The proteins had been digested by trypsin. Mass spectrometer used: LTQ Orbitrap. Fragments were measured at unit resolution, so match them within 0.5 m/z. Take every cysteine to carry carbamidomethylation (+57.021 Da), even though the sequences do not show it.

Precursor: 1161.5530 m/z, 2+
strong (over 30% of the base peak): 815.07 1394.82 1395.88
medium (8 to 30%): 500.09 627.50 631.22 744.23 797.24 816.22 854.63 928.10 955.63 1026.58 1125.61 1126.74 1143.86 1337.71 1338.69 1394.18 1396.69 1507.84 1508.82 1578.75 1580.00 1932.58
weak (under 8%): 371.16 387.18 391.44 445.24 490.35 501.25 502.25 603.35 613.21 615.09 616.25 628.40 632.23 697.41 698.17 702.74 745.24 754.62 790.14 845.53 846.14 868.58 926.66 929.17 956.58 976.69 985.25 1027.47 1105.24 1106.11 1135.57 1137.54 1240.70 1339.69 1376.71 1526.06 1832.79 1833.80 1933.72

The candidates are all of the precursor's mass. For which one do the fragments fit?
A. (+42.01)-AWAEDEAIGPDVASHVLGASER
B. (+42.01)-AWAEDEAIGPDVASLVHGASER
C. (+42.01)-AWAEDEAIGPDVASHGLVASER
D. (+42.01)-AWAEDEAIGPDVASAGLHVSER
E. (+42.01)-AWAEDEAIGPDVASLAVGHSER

(+42.01)-AWAEDEAIGPDVASAGLHVSER (D). Matched b and y ions by option: 25 for A, 23 for B, 23 for C, 28 for D and 23 for E.

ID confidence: high, 99%
Annotation: 371.16 -> b3 | 391.44 -> y3 | 490.35 -> y4 | 500.09 -> b4 | 501.25 -> b4 13C | 615.09 -> b5 | 627.50 -> y5 | 628.40 -> y5 13C | 744.23 -> b6 | 745.24 -> b6 13C | 754.62 -> y15 2+ | 790.14 -> y16 2+ | 797.24 -> b7-H2O or y7 | 815.07 -> b7 | 816.22 -> b7 13C | 845.53 -> y17-H2O 2+ | 854.63 -> y17 2+ | 868.58 -> y8 | 955.63 -> y9 | 956.58 -> y9 13C | 976.69 -> y19 2+ | 985.25 -> b9 | 1026.58 -> y10 | 1027.47 -> y10 13C | 1105.24 -> y21 2+ | 1125.61 -> y11 | 1126.74 -> y11 13C | 1240.70 -> y12 | 1337.71 -> y13 | 1338.69 -> y13 13C | 1376.71 -> y14-H2O | 1394.82 -> y14 | 1395.88 -> y14 13C | 1507.84 -> y15 | 1508.82 -> y15 13C | 1578.75 -> y16 | 1832.79 -> b18 | 1833.80 -> b18 13C